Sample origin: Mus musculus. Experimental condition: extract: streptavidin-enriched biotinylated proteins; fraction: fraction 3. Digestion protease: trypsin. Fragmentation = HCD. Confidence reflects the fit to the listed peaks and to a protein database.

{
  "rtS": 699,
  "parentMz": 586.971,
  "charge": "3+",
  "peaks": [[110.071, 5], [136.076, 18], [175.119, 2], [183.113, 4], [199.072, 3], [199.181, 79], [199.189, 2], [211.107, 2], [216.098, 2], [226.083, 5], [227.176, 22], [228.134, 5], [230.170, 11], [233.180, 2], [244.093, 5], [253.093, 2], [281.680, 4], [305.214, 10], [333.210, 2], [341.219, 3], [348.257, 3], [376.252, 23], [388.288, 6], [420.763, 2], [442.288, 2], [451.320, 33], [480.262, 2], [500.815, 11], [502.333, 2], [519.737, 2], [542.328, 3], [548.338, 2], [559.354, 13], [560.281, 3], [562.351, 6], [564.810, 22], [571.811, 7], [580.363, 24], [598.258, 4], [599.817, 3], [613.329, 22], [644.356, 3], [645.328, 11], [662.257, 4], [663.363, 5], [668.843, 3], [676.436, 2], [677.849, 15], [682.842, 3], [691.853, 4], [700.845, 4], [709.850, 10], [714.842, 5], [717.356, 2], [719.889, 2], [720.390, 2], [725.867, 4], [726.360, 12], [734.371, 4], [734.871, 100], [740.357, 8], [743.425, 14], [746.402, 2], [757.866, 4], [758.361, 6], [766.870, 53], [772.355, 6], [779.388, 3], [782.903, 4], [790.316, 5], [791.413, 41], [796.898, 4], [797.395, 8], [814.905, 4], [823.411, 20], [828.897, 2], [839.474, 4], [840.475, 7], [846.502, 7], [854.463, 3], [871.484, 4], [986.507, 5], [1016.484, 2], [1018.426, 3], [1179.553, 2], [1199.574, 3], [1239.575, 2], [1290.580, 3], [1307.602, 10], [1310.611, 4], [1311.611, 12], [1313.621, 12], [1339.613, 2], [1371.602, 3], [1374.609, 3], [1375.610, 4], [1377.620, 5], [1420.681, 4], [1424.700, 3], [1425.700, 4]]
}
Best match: ILNEM(+15.99)RDQYEK(+304.21), 99%
Modifications: oxidation on M5 and a TMTpro tag on K11; Chemical formula: C69[13C]7H124N18[15N]2O25S; Matched intensity: 60%; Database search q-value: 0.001; Measured neutral mass: 1757.891 Da
Matched peaks: 136.076 imm Y; 199.181 a2; 227.176 b2; 281.680 y2-H2O++; 305.214 intact tag; 341.219 b3; 451.320 y1; 562.351 y2-H2O; 571.811 y6++; 580.363 y2; 613.329 y7-CH4SO++; 645.328 y7++; 677.849 y8-CH4SO++; 700.845 y8-H2O++; 709.850 y8++; 734.871 y9-CH4SO++; 743.425 y3; 757.866 y9-H2O++; 758.361 y9-NH3++; 766.870 y9++; 791.413 y10-CH4SO++; 814.905 y10-NH3++; 823.411 y10++; 854.463 y4-NH3; 871.484 y4; 986.507 y5; 1016.484 b8; 1179.553 b9; 1290.580 b10-H2O